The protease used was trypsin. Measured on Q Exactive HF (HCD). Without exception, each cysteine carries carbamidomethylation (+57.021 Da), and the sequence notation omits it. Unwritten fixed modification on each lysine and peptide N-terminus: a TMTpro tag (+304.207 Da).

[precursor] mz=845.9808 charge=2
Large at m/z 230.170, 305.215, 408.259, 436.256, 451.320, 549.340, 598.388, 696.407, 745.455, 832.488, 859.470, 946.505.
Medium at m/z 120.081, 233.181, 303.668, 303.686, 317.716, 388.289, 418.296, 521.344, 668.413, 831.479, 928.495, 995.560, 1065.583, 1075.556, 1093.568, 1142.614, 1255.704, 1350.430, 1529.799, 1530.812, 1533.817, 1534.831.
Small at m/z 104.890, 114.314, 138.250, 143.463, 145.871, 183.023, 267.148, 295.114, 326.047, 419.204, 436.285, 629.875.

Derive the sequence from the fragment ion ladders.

The 2+ precursor ion, m/z 845.9808, has neutral mass 1689.947 Da.

Reading from the C-terminal end, the y series starts at water plus a proton (19.018):
y1 451.320: +432.302 = K(+304.21)
y2 598.388: +147.068 = F
y3 745.455: +147.067 = F
y4 832.488: +87.033 = S
y5 995.560: +163.072 = Y
y6 1142.614: +147.054 = F
y7 1255.704: +113.090 = L/I
Gap from the last y ion to MH+: 435.25 = M with the terminal +304.21

Reading from the N-terminal end, the b series starts at a proton (1.007):
b1 436.256: +435.249 = M with the terminal +304.21
b2 549.340: +113.084 = L/I
b3 696.407: +147.067 = F
b4 859.470: +163.063 = Y
b5 946.505: +87.035 = S
b6 1093.568: +147.063 = F
Delta mass, final b ion to full peptide (MH+ minus water): 579.38 = a mass that would fit F + K(+304.21)

MLFYSFFK, calculated mass 1689.945 Da, is the peptide that was matched. These steps cannot tell L from I.

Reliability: 0.99
Assignments:
451.320 y1
598.388 y2
745.455 y3
832.488 y4
995.560 y5
1142.614 y6
1255.704 y7
436.256 b1
549.340 b2
696.407 b3
859.470 b4
946.505 b5
1093.568 b6
928.495 b5-H2O
1075.556 b6-H2O
408.259 a1
521.344 a2
668.413 a3
831.479 a4
1065.583 a6
120.081 imm(F)
305.215 whole tag